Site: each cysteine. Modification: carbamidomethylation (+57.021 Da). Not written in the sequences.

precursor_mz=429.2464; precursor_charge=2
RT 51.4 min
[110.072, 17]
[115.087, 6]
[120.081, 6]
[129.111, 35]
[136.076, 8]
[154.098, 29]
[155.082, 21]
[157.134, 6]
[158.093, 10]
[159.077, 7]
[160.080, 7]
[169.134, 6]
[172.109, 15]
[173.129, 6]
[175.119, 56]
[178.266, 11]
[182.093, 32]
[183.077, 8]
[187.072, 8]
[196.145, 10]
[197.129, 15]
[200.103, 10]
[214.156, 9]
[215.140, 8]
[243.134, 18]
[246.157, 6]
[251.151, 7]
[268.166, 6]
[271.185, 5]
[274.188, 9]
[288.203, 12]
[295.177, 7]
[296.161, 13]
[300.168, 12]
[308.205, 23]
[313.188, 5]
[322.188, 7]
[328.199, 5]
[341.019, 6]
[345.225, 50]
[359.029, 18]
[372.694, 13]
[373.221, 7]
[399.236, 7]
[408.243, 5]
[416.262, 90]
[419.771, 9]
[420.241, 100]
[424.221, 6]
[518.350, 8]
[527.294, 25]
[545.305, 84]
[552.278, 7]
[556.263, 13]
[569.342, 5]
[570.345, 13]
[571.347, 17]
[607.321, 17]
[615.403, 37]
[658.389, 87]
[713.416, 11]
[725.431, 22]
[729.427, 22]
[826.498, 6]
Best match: QALEAGLR - 99%
Chemical formula: C36H64N12O12
Precursor mass error: +1.8 ppm
Bond coverage: 7 of 7
Organism: Rhizobium etli
Residues whose order the peaks leave open: none
Marked peaks: y1-NH3 (158.09) | a2 (172.11) | y1 (175.12) | b2-H2O (182.09) | b2-NH3 (183.08) | b2 (200.10) | LE-CO internal (215.14) | LE internal (243.13) | y2 (288.20) | b3-H2O (295.18) | b3-NH3 (296.16) | b3 (313.19) | y3-NH3 (328.20) | y3 (345.23) | y4-NH3 (399.24) | y4 (416.26) | prec-H2O^2+ (420.24) | b4-H2O (424.22) | y5-H2O (527.29) | y5 (545.31) | b6-H2O (552.28) | y6 (658.39) | y7 (729.43)

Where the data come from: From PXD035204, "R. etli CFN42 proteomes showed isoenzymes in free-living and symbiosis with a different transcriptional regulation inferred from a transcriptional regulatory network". The sample is from Rhizobium etli CFN 42. Recorded for this sample: strain: CFN42; material: free-living cells; setting: free-living culture; time: 6 h growth; medium: minimal medium with ammonium chloride and succinate. Digest: trypsin. The mass spectrometer used was LTQ, with HCD as the fragmentation method.